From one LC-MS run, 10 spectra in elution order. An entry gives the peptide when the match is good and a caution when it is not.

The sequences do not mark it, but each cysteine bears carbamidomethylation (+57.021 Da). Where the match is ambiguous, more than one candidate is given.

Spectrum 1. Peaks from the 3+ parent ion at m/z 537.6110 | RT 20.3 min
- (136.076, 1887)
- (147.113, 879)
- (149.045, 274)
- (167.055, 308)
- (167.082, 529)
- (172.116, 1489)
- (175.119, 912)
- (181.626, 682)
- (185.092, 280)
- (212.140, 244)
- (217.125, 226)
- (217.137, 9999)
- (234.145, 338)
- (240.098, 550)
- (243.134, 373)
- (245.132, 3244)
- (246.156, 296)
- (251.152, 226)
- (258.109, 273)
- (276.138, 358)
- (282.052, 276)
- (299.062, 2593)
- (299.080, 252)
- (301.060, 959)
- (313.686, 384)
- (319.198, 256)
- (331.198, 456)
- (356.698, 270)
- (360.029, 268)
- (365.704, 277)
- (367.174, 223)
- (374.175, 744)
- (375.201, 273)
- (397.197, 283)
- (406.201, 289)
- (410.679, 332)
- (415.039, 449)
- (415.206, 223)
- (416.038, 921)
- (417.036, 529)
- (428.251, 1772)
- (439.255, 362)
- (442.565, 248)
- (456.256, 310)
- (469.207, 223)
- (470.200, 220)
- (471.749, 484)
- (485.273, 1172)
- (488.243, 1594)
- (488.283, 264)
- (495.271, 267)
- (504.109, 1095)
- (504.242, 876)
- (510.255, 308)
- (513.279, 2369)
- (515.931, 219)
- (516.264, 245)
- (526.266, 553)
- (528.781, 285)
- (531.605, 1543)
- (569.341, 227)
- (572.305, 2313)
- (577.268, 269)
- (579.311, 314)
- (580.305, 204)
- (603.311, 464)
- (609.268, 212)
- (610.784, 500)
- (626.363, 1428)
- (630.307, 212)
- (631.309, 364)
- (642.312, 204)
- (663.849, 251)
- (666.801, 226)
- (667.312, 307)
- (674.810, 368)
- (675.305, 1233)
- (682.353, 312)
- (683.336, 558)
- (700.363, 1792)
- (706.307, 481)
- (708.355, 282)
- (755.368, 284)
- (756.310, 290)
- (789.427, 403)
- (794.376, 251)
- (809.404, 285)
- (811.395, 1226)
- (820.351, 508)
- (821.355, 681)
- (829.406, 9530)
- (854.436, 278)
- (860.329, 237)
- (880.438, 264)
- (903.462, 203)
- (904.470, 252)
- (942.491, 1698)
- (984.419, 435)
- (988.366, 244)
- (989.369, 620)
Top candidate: unidentified
Several fragments fit a peptide of similar m/z: M(+15.99)KETAENYLGHTAK (3+), giving y1 147.113, b2 276.138, y3 319.198, y4 456.256, y5 513.279, b5 577.268, y6 626.363, b6 706.307, y7 789.427, b7 820.351, y8 903.462

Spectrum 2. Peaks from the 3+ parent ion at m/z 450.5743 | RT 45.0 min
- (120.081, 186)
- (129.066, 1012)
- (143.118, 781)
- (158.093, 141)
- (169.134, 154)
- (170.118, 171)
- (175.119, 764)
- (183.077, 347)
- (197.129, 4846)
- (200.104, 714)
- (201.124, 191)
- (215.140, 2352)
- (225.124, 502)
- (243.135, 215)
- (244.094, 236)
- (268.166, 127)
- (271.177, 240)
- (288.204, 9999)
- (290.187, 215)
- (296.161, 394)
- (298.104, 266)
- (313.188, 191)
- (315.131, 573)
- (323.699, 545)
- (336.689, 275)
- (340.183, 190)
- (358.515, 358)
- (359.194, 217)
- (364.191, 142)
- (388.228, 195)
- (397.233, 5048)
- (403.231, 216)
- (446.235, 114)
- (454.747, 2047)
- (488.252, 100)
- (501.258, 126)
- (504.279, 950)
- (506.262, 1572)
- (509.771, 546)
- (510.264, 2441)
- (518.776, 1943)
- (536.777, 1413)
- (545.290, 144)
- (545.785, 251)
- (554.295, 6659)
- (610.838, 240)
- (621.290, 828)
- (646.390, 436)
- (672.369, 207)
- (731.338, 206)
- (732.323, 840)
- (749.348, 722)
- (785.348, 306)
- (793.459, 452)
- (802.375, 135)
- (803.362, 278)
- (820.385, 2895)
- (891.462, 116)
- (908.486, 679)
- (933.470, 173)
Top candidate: no peptide assigned

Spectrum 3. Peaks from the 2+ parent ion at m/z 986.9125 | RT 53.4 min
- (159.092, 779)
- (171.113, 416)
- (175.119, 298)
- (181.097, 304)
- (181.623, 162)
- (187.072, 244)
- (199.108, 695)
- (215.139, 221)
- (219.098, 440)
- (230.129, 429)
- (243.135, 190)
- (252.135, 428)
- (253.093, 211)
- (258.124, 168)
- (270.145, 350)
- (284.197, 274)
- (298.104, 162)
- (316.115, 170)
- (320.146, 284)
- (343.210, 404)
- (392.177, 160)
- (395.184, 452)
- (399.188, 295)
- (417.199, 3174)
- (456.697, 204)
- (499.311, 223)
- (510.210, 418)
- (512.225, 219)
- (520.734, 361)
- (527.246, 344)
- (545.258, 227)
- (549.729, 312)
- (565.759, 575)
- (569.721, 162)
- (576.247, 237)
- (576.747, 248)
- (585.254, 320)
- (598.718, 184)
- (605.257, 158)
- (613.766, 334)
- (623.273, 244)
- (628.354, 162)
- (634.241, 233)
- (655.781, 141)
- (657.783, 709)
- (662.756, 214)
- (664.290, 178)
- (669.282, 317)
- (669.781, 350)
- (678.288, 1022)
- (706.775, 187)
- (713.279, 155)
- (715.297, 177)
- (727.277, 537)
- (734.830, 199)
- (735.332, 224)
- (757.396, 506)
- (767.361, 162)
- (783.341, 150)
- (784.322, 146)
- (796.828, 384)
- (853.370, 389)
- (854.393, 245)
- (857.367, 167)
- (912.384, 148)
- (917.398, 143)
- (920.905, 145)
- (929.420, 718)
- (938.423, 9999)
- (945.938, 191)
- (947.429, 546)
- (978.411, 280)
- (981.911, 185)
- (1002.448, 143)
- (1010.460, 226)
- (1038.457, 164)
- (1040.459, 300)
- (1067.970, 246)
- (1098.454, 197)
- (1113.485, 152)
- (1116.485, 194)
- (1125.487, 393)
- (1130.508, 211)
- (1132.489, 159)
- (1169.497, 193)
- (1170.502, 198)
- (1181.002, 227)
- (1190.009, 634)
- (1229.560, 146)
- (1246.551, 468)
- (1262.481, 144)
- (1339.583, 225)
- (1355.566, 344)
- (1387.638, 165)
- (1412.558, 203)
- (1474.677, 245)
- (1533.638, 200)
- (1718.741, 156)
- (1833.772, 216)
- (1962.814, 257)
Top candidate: not identified

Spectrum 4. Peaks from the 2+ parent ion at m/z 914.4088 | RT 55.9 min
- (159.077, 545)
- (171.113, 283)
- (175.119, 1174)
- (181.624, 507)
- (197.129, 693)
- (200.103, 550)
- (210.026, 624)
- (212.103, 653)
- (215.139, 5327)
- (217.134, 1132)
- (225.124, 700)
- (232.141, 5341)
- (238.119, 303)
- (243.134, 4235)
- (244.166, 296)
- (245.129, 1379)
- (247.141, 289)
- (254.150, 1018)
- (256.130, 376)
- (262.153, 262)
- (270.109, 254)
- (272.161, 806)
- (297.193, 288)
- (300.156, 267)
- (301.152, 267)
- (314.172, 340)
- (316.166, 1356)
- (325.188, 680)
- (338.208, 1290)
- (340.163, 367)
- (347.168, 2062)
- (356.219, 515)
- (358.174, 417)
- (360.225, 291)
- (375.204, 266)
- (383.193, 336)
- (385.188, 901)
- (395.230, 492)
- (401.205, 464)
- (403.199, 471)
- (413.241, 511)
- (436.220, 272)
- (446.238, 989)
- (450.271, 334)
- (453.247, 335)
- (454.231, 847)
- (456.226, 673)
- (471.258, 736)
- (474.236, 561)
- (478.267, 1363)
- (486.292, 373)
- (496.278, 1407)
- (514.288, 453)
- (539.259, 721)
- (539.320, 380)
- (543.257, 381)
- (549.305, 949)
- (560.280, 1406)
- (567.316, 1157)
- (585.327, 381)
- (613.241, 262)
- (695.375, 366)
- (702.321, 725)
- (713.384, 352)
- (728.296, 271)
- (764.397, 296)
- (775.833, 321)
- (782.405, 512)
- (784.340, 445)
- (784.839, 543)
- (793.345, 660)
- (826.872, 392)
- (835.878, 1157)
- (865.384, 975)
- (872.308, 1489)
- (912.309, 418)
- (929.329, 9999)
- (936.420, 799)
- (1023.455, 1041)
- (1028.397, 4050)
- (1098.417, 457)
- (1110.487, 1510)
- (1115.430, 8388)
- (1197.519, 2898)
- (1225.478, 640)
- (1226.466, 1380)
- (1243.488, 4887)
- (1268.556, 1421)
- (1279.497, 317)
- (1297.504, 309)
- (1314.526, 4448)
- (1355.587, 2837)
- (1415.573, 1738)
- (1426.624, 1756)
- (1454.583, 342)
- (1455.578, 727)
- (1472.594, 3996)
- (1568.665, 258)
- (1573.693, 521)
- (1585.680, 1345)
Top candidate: unknown

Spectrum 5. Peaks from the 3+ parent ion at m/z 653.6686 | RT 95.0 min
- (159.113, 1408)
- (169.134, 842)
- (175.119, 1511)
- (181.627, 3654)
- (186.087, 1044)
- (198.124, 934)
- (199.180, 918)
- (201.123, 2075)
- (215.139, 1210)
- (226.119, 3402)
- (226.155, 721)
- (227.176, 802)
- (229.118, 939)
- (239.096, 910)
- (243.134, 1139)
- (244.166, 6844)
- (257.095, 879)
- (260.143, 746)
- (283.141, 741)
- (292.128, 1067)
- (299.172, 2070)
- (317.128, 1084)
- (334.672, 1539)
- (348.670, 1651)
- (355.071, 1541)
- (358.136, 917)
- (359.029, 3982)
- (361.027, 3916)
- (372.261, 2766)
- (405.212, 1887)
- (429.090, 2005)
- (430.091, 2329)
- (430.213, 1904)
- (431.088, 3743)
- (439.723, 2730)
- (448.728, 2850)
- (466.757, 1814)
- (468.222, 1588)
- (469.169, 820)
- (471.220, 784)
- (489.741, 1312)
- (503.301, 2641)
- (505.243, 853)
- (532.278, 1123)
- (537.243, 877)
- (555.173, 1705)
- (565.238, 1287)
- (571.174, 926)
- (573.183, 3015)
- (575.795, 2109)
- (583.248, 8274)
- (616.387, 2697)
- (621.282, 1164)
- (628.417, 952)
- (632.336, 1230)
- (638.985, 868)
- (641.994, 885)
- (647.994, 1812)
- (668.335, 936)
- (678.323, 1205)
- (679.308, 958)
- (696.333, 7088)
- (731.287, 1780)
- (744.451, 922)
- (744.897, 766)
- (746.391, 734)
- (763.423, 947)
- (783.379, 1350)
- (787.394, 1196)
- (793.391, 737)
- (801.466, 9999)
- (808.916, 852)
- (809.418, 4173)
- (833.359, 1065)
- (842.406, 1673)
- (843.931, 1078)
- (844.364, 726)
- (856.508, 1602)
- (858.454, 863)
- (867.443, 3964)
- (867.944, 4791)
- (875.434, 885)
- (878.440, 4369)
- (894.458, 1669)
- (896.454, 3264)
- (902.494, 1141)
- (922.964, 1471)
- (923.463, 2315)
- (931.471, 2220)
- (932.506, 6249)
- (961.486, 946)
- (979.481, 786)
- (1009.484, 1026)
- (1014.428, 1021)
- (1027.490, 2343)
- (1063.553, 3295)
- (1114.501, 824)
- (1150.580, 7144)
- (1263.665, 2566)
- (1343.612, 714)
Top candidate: unknown

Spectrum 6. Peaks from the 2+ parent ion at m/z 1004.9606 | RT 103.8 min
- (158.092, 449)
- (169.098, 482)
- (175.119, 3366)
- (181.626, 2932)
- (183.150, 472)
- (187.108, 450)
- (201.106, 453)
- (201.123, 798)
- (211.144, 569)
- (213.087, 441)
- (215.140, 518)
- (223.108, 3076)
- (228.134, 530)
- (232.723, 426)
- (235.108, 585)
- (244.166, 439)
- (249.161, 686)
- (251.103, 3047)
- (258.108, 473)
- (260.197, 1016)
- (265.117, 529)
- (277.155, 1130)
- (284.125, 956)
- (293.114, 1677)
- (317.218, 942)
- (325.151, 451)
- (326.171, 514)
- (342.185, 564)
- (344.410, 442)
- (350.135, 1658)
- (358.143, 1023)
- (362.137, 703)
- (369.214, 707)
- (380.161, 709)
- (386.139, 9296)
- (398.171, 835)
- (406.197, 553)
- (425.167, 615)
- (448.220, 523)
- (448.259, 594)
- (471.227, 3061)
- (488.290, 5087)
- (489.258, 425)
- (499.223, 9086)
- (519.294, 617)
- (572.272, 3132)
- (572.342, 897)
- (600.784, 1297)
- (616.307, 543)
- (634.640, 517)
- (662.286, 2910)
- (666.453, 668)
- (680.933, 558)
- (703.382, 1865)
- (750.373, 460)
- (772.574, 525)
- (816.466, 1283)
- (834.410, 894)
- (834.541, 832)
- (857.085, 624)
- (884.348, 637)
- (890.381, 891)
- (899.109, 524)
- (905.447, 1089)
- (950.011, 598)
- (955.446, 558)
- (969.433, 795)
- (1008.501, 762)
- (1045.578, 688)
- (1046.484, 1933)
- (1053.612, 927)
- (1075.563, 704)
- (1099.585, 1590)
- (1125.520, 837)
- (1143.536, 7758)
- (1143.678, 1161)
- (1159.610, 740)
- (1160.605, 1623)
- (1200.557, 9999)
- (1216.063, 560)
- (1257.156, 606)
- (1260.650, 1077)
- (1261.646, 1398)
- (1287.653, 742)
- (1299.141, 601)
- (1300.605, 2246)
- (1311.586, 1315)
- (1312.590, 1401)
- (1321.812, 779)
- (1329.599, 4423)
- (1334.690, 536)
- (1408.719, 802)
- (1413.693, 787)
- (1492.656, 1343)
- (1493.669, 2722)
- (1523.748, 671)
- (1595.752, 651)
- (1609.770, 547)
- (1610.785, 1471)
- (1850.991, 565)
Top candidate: no reliable match

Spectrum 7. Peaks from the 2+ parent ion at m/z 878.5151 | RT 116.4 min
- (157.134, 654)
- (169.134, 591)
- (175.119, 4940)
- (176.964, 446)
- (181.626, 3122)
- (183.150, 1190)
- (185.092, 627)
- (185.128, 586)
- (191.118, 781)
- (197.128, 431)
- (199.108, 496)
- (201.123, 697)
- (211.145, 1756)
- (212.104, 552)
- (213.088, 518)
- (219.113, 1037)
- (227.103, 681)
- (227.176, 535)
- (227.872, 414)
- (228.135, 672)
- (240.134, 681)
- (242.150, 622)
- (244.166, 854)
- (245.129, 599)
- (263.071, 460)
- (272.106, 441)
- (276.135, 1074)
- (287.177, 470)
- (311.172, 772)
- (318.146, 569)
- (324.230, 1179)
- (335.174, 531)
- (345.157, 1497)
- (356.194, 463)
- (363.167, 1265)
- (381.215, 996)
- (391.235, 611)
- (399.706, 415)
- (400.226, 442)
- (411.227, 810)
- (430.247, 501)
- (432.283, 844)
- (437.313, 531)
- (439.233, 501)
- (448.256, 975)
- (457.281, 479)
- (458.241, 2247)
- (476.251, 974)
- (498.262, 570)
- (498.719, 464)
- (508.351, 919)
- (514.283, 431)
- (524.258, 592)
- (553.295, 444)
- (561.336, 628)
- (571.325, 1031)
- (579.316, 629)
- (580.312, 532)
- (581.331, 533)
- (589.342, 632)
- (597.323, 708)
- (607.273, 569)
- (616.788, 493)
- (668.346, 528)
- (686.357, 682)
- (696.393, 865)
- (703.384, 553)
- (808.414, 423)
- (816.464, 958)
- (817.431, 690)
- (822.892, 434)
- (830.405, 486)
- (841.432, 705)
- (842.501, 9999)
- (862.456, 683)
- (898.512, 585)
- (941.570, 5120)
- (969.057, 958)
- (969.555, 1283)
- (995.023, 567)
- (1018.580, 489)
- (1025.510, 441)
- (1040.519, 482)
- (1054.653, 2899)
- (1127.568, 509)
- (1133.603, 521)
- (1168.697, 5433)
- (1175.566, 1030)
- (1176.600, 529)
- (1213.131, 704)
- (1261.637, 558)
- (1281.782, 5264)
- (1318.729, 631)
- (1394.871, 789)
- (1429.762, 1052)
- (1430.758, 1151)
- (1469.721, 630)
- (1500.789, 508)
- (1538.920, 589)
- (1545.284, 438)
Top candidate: unidentified
Several fragments fit a peptide of similar m/z: AFGSILNLVPLAESVVK (2+), giving b2 219.113, b3 276.135, b4 363.167, y4 432.283, b5 476.251, b8 816.464, y8 842.501, y9 941.570, y10 1054.653, y11 1168.697, y12 1281.782, y15 1538.920

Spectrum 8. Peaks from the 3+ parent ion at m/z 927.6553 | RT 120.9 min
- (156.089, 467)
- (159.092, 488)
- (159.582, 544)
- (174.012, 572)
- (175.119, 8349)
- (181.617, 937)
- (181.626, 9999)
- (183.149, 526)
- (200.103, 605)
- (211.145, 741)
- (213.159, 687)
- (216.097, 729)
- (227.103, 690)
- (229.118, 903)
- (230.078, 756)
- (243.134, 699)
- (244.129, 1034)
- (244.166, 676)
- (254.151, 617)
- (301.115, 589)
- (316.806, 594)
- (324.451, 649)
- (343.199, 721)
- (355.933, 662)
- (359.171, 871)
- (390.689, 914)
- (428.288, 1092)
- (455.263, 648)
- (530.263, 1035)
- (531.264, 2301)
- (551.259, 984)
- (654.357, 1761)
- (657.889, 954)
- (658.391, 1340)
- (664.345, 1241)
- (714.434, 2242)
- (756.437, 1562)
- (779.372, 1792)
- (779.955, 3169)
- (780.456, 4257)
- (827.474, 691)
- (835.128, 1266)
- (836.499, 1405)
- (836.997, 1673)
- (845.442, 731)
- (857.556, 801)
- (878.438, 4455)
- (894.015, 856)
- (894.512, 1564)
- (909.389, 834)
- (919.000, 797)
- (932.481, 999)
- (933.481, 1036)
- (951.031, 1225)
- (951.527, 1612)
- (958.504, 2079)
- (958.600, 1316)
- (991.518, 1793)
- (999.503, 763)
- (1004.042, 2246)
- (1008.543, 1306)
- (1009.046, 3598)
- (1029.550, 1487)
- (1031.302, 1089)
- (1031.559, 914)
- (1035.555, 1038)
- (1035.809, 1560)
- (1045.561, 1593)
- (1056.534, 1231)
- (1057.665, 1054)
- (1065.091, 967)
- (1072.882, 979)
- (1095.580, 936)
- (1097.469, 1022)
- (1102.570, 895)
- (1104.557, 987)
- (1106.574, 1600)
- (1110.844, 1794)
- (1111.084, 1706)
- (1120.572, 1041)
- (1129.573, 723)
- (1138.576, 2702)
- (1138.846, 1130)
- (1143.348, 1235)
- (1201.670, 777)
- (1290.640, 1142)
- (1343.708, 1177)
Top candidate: unassigned

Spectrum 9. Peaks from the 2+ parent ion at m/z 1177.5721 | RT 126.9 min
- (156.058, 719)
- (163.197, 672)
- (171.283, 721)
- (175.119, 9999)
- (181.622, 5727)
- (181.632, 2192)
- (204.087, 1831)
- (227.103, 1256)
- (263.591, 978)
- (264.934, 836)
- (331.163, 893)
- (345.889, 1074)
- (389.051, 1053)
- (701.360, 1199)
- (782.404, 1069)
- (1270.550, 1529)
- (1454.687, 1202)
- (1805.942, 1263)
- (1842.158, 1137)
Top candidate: none found

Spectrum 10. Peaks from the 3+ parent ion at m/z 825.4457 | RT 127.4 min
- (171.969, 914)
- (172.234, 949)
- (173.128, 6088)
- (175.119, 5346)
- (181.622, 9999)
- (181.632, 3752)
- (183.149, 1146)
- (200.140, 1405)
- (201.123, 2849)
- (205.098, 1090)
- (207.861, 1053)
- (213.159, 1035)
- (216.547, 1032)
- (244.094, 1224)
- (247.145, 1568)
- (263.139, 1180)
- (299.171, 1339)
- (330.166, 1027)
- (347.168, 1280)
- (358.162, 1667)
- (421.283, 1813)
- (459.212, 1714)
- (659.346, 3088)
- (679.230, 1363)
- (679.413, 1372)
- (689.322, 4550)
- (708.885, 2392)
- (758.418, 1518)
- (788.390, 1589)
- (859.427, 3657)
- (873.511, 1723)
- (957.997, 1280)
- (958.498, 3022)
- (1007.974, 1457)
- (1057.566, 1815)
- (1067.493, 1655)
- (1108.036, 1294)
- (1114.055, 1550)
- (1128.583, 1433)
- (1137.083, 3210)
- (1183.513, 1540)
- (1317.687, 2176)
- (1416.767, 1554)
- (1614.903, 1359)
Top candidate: no peptide assigned

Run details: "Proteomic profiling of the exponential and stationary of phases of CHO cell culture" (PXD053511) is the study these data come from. Biological source: Cricetulus griseus. The proteins had been digested by trypsin. How were the spectra acquired? On Orbitrap Eclipse, using HCD.